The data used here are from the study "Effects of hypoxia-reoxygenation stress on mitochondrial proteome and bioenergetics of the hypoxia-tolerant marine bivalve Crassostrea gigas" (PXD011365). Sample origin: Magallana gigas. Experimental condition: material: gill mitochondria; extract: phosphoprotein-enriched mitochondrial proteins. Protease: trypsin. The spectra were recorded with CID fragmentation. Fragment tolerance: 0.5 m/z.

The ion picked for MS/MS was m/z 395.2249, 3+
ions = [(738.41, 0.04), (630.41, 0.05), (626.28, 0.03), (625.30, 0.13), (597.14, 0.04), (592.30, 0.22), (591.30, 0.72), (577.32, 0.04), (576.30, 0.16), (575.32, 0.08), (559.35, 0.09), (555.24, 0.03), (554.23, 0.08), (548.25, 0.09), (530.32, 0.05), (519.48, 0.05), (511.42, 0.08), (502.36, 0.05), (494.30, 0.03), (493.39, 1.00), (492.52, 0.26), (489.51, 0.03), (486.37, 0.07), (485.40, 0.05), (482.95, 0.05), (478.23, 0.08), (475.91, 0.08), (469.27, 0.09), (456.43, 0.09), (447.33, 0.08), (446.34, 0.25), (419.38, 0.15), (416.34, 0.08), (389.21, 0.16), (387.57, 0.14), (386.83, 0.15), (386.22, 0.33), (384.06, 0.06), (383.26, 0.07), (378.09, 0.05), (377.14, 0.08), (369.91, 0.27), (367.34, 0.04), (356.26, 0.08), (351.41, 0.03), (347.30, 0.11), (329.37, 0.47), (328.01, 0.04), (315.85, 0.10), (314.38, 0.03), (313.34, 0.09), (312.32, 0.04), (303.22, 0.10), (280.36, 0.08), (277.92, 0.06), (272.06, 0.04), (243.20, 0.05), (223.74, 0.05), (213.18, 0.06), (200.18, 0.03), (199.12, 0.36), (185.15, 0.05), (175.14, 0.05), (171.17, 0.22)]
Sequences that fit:
* HISSEAIVLSK (prob. 90%)
Explained intensity: 23% | Backbone bonds with an ion: 5 of 10 | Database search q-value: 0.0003 | Measured neutral mass: 1182.653 Da
Interpreted peaks:
ion	m/z
b7++	369.91
y4	446.34
precursor-H2O+++	389.21
b8++	419.38
b6	625.30
y3	347.30
y6++	315.85
y5	559.35
b6++	313.34
b5	554.23
b9++	475.91
y5++	280.36
y4 iso1	447.33
y6	630.41
b7	738.41
b6 iso1	626.28
b5 iso1	555.24